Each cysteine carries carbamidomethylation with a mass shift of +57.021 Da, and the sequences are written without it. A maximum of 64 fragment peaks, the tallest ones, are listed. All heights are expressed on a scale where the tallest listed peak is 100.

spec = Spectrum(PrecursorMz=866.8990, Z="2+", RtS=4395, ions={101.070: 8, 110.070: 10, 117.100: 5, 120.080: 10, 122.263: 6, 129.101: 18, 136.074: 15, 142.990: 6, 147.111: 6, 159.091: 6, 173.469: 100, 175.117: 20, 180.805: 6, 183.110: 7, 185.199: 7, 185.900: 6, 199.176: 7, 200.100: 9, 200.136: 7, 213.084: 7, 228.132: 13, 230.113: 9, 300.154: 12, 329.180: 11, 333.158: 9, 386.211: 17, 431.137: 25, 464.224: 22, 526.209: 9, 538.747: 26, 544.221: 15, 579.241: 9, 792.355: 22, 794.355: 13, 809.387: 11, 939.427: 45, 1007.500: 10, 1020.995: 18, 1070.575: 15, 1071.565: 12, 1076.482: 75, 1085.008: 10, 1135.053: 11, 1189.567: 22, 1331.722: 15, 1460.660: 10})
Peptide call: DEGELIHFNVDSAMR
Probability: 99%
Alternative assignments: -
Modified residues: none; Monoisotopic mass: 1731.7886 Da; Error: -3.0 ppm; Share of listed intensity explained: 46%; Bonds covered: 8 of 14; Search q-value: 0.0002; Stretches of unproven order: E2-E4, N9-D11, S12-M14
Assignments: 1076.482 [y9], 939.427 [y8], 538.747 [y9(2+)], 431.137 [b4], 464.224 [y4], 792.355 [y7], 1189.567 [y10], 175.117 [y1], 544.221 [b5], 794.355 [b7], 300.154 [int GEL], 809.387 [y14(2+)], 110.070 [H immonium], 120.080 [F immonium], 526.209 [b5-18]

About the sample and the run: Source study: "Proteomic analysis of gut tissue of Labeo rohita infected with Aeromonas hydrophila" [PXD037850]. Sampled organism(s): Labeo rohita. The sample: material: intestine tissue; treatment: vehicle (PBS injection); time: 48 hours post infection. The digest was prepared with trypsin. Instrument = Orbitrap Fusion; fragmentation = HCD.